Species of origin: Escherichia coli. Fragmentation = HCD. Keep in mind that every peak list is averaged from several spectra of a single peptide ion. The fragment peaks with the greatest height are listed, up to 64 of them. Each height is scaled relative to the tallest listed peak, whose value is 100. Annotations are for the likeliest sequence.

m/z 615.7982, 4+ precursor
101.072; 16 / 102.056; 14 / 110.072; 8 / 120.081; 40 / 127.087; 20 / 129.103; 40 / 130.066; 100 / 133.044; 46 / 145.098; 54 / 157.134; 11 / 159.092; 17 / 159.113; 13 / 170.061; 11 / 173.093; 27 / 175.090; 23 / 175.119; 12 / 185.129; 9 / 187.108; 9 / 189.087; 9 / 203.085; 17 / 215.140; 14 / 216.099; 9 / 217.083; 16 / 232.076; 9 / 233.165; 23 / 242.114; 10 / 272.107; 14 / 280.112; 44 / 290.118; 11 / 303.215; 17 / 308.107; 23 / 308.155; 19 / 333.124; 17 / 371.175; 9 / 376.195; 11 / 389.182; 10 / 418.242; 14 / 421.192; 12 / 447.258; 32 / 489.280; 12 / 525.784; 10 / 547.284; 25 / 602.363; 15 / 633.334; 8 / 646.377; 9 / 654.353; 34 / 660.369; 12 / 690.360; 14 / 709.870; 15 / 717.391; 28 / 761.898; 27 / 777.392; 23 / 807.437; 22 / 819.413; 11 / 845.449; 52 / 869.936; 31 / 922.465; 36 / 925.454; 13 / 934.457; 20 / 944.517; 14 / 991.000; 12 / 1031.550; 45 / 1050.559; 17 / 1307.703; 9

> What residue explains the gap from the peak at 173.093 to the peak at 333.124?
gap=160.031; residue=cysteine (C) with carbamidomethylation; residue mass=160.031

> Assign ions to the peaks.
303.215: y2 +RK
418.242: y3 +D
547.284: y4 +E
660.369: y5 +I
807.437: y6 +F
922.465: y7 +D
1050.559: y8 +K
525.784: y8^2
1307.703: y11 +GSI
654.353: y11^2
761.898: y13^2 +SQ
819.413: y14^2 +D
869.936: y15^2 +T
934.457: y16^2 +E
991.000: y17^2 +L
173.093: b2 +TA
333.124: b3 +C[+57.0215]
129.103: y1-H2O
709.870: y12-NH3^2
925.454: y16-H2O^2
145.098: a2
421.192: int(C[+57.0215]FL)
101.072: imm. Q
102.056: imm. E
120.081: imm. F
133.044: imm. C(cam)

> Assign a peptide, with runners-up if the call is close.
  TAC[+57.0215]FLETDSQGSIKDFIEDRK: 0.99

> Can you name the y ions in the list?
y2, y3, y4, y5, y6, y7, y8, y11, y13, y14, y15, y16 and y17.

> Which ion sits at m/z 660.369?
At m/z 660.369: y5, corresponding to the last 5 residues (IEDRK), charge 1+.

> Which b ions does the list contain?
b2 and b3.